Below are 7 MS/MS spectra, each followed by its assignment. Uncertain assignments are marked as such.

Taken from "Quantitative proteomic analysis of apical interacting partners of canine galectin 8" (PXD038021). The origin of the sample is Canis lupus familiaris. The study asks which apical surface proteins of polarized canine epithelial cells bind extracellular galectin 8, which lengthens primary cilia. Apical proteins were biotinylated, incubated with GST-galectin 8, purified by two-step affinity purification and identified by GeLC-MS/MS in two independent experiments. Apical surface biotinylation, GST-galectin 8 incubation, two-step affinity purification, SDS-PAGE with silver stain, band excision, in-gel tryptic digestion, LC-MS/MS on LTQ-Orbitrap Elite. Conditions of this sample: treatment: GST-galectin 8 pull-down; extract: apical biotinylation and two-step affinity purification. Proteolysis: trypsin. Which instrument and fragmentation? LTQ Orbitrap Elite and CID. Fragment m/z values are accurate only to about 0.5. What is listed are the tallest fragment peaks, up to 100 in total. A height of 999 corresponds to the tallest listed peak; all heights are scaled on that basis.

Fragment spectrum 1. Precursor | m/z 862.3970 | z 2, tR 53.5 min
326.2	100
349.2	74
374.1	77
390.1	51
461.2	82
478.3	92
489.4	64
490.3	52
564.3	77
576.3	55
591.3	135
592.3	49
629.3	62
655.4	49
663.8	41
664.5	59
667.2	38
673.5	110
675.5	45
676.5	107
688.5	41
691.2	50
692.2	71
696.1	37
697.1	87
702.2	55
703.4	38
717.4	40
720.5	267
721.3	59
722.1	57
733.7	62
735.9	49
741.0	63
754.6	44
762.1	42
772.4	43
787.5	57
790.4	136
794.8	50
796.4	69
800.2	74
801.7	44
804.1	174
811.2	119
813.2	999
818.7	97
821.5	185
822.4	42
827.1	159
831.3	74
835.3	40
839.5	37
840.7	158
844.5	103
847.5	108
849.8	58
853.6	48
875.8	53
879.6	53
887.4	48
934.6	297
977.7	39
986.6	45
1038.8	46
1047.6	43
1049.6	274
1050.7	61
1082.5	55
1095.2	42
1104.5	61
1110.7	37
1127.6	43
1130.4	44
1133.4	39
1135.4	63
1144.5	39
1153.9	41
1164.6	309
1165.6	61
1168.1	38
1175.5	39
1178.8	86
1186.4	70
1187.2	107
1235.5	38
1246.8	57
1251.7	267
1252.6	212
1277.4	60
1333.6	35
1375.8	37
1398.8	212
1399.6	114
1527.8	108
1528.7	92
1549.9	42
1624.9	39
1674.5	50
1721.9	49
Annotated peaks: 813.2 y(13)++ | 1164.6 y(9) | 934.6 y(7) | 1049.6 y(8) | 720.5 y(5) | 1251.7 y(10) | 1398.8 y(11) | 1252.6 y(10) M+1 | 821.5 y(6) | 804.1 y(13)-H2O++ | 790.4 b(7) | 591.3 y(4) | 1399.6 y(11) M+1 | 1527.8 y(12) | 326.2 b(3) | 478.3 y(3) | 1528.7 y(12) M+1 | 461.2 y(3)-NH3 | 349.2 y(2) | 1165.6 y(9) M+1 | 1050.7 y(8) M+1 | 1246.8 b(11) | 592.3 y(4) M+1 | 853.6 prec-H2O++ | 675.5 b(6) | 986.6 b(9)-H2O | 772.4 b(7)-H2O | 1549.9 b(13) | 822.4 y(6) M+1 | 1624.9 y(13) | 1375.8 b(12)
Rank 1: VPEFSDDLTELEC[Propionamide]R
ID confidence: 0.90
Share of listed intensity explained: 53%
Bond coverage: 13 of 13
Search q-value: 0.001
Measured neutral mass: 1722.779 Da
Residues whose order the peaks leave open: none

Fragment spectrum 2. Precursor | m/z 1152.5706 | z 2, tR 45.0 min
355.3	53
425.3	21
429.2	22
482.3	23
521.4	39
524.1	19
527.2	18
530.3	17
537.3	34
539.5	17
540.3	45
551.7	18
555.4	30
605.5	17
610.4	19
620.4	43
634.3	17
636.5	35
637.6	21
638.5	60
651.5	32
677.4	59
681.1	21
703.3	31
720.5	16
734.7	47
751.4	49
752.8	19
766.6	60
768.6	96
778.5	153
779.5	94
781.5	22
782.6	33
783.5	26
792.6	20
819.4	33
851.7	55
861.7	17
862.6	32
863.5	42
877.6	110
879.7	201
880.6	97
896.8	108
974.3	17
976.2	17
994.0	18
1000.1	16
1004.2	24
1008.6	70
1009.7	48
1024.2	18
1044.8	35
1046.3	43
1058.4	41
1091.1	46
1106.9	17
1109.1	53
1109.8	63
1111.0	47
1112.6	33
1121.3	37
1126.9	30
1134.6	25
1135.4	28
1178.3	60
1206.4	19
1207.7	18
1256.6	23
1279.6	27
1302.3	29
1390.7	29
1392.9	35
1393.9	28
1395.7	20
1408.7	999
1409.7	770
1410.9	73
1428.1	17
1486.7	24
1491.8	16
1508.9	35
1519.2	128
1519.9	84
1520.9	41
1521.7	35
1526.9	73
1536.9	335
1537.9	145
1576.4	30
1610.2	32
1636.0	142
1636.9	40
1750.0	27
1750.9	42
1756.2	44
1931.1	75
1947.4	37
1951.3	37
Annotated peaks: 1408.7 y(12) | 1409.7 y(12) M+1 | 1536.9 y(13) | 879.7 b(9)-NH3 | 778.5 y(6) | 1537.9 y(13) M+1 | 1636.0 y(14) | 877.6 y(7) | 896.8 b(9) | 880.6 b(9)-NH3 M+1 | 768.6 b(8) | 779.5 y(6) M+1 | 1519.9 y(13)-NH3 | 1526.9 b(15) | 1008.6 y(8) | 1109.8 y(9) | 677.4 y(5) | 355.3 b(4) | 1009.7 y(8) M+1 | 1756.2 b(17) | 1520.9 y(13)-NH3 M+1 | 1636.9 y(14) M+1 | 1508.9 b(15)-H2O | 651.5 b(7)-H2O | 555.4 b(6) | 1390.7 y(12)-H2O | 1750.0 y(15)
Rank 1: GALILSNVQPSDTMVTQC[Carbamidomethyl]E[Methyl]AR
ID confidence: 0.70
Other candidates: GALILSNVQPSDTMVTQC[Carbamidomethyl]EAR[Methyl], probability 0.20
The fragments leave the site open.
Taxon: Canis lupus
Measured neutral mass: 2303.127 Da

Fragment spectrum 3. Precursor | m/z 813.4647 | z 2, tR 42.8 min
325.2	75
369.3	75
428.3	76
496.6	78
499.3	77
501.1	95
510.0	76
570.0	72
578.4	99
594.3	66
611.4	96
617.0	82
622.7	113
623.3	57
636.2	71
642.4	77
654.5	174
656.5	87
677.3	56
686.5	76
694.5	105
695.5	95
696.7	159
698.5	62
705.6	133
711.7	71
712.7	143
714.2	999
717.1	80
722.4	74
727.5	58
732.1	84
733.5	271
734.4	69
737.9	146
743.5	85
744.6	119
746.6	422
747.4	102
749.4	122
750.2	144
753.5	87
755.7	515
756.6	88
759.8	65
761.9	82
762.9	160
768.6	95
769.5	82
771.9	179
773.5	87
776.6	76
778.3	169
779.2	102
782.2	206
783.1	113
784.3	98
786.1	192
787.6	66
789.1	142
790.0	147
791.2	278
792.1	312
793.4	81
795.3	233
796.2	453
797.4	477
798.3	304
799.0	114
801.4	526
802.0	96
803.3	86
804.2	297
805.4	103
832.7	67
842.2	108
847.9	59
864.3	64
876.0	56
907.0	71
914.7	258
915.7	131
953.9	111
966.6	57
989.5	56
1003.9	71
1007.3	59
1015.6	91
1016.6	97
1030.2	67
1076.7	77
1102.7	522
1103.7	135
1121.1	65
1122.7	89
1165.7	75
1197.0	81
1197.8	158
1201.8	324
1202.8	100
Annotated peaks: 714.2 y(13)++ | 1102.7 y(10) | 1201.8 y(11) | 914.7 y(8) | 1103.7 y(10) M+1 | 915.7 y(8) M+1 | 694.5 b(7)-H2O | 1202.8 y(11) M+1 | 611.4 b(6) | 1015.6 y(9) | 1122.7 b(11) | 594.3 b(6)-NH3 | 698.5 y(6)-H2O
Rank 1: KAPQVSTPTLVE[Methyl]VSR
ID confidence: 0.75
Other candidates: KAPQVSTPTLVEVSR[Methyl], probability 0.15
The fragments leave the site open.
Taxon: Canis lupus
Measured neutral mass: 1624.915 Da

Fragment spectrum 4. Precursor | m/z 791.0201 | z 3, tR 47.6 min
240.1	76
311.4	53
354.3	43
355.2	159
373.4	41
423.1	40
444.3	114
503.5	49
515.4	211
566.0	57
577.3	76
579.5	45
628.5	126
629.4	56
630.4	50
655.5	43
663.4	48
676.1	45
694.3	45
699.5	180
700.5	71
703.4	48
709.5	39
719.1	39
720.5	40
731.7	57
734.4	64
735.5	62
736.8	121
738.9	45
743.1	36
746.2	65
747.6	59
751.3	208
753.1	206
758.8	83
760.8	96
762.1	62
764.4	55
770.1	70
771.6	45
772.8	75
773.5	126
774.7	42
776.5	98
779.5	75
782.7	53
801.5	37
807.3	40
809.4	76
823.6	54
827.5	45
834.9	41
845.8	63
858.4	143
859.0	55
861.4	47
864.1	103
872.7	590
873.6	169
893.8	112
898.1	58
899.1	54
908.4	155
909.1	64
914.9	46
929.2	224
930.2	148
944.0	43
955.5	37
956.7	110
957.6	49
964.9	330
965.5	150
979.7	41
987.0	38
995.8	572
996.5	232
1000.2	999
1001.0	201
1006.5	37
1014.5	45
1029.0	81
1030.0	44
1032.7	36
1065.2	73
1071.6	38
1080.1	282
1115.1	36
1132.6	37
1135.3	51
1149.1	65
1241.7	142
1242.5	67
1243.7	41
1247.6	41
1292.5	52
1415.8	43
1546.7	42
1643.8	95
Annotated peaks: 1000.2 b(19)++ | 872.7 b(16)++ | 995.8 y(17)++ | 964.9 b(18)++ | 929.2 b(17)++ | 515.4 y(5) | 699.5 y(7) | 355.2 y(3)-H2O | 1241.7 b(12) or y(11)-H2O | 628.5 y(6) | 444.3 y(4) | 956.7 y(9) | 700.5 y(7) M+1 | 629.4 y(6) M+1 | 311.4 b(4) | 957.6 y(9) M+1 | 827.5 y(8) | 1415.8 b(13) | 354.3 a(5) | 373.4 y(3) | 709.5 a(8) | 1115.1 y(20)++
Rank 1: AAAPAPEEEMDEC[Propionamide]EQALAAEPK
ID confidence: 0.90
Share of listed intensity explained: 42%
Bond coverage: 10 of 21
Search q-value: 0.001
Measured neutral mass: 2370.038 Da
Residues whose order the peaks leave open: A3-P4, P6-C13, E20-K22

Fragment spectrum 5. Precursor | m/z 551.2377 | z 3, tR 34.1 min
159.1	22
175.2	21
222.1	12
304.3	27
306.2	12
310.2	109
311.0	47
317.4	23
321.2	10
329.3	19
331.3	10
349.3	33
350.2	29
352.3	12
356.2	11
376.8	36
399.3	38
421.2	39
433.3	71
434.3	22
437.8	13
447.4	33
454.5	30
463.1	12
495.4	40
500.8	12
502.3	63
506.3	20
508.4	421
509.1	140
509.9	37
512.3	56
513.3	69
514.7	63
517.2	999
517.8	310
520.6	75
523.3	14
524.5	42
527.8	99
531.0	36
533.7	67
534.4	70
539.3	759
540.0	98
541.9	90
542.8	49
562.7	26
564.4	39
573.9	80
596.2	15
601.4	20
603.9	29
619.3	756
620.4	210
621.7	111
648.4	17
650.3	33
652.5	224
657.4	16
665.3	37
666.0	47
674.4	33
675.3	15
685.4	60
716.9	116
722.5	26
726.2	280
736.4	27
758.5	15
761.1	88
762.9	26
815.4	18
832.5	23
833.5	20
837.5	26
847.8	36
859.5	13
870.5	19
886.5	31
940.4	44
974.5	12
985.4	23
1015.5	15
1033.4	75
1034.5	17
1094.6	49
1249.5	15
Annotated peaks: 517.2 b(8)++ | 619.3 y(5) | 508.4 b(8)-H2O++ | 726.2 y(11)++ | 652.5 y(10)++ | 620.4 y(5) M+1 | 509.1 b(8)-NH3++ | 716.9 y(11)-H2O++ | 310.2 y(5)++ | 1033.4 b(8) | 433.3 y(3) | 349.3 b(3) | 304.3 y(2) | 837.5 y(6) | 434.3 y(3) M+1 | 175.2 y(1) | 815.4 b(7) | 1034.5 b(8) M+1
Rank 1: NSFLHESW[Dioxidation]GEEER
ID confidence: 0.90
Share of listed intensity explained: 50%
Bond coverage: 7 of 12
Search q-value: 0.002
Measured neutral mass: 1650.691 Da
Residues whose order the peaks leave open: N1-S2, L4-S7, G9-E10

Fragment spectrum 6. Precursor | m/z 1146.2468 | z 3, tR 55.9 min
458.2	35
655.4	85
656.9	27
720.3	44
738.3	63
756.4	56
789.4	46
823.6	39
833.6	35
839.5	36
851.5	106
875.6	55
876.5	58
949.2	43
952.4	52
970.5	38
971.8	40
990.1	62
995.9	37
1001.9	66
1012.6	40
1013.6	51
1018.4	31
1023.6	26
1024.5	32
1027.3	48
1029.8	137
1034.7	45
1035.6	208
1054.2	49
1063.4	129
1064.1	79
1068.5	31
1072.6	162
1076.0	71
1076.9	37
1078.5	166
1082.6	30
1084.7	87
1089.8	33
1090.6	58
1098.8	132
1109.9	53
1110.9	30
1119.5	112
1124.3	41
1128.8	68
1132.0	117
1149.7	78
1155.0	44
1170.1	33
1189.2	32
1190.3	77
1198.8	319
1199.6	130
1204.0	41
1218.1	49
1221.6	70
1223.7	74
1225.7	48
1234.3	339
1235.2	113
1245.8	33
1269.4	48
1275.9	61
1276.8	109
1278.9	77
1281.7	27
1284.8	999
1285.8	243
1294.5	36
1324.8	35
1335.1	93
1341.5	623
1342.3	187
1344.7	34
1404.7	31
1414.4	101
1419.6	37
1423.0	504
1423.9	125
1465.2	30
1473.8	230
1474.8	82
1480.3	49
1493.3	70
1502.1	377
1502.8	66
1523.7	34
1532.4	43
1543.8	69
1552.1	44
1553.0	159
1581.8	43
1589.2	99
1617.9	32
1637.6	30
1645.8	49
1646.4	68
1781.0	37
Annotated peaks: 1284.8 y(24)++ | 1341.5 y(25)++ | 1423.0 y(26)++ | 1502.1 y(28)++ | 1234.3 y(23)++ | 1198.8 y(22)++ | 1035.6 y(29)+++ | 1098.8 y(20)++ | 1063.4 y(19)++ | 1589.2 b(30)++ | 1084.7 y(30)+++ | 655.4 y(12)++ | 738.3 b(7)-H2O | 756.4 b(7) | 875.6 y(8) | 952.4 b(9)-H2O | 1645.8 b(31)++ | 1532.4 b(29)++ | 970.5 b(9) | 1281.7 b(24)++
Rank 1: GEFTGTYITAVTATSNE[Methyl]IKESPLHGTQNTINK
ID confidence: 0.35
Other candidates: GEFTGTYITAVTATSNEIKE[Methyl]SPLHGTQNTINK, probability 0.30; GEFTGTYITAVTATSNEIK[Methyl]ESPLHGTQNTINK, probability 0.20
The fragments leave the site open.
Taxon: Gallus gallus
Measured neutral mass: 3435.719 Da

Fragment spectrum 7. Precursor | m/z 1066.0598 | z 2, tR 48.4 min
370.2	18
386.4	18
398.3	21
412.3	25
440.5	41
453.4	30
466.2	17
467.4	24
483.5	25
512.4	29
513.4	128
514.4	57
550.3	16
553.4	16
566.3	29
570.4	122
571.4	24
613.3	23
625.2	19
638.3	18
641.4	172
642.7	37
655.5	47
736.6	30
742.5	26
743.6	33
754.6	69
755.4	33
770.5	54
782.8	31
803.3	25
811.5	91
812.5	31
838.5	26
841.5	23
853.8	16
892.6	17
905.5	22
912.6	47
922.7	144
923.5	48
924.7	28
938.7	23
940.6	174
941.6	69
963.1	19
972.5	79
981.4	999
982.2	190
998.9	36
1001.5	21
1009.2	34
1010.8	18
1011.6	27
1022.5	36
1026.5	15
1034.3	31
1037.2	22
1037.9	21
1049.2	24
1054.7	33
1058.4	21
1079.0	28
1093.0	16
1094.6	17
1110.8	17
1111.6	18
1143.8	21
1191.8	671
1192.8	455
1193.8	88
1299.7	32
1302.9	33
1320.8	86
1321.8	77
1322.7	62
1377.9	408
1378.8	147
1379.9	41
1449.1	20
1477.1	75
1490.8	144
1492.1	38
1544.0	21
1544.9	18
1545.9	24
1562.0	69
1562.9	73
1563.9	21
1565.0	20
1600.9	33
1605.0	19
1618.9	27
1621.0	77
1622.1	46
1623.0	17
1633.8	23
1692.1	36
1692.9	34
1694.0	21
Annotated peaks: 981.4 y(22)++ | 1191.8 y(13) | 1192.8 y(13) M+1 | 1377.9 y(15) | 940.6 b(11) | 641.4 y(7) | 1378.8 y(15) M+1 | 1490.8 b(17) | 922.7 b(11)-H2O | 513.4 y(5) | 570.4 y(6) | 811.5 b(10) or y(9) | 1320.8 b(15) or y(14) | 1621.0 y(18) | 1562.9 b(18) M+1 | 941.6 b(11) M+1 | 1562.0 b(18) | 514.4 y(5) M+1 | 912.6 a(11) | 655.5 b(8) | 1622.1 y(18) M+1 | 440.5 b(5) | 1692.1 y(19) | 1600.9 b(19)-H2O | 1618.9 b(19) | 483.5 a(6) | 412.3 a(5) | 571.4 y(6) M+1 | 1545.9 y(17)-H2O | 1544.0 b(18)-H2O | 398.3 y(4)-H2O
Rank 1: GLP[Oxidation]GVAGSVGEP[Oxidation]GPLGIAGPP[Oxidation]GAR
ID confidence: 0.60
Other candidates: GLP[Oxidation]GVAGSVGEPGP[Oxidation]LGIAGPP[Oxidation]GAR, probability 0.10
The fragments leave the site open.
Measured neutral mass: 2130.105 Da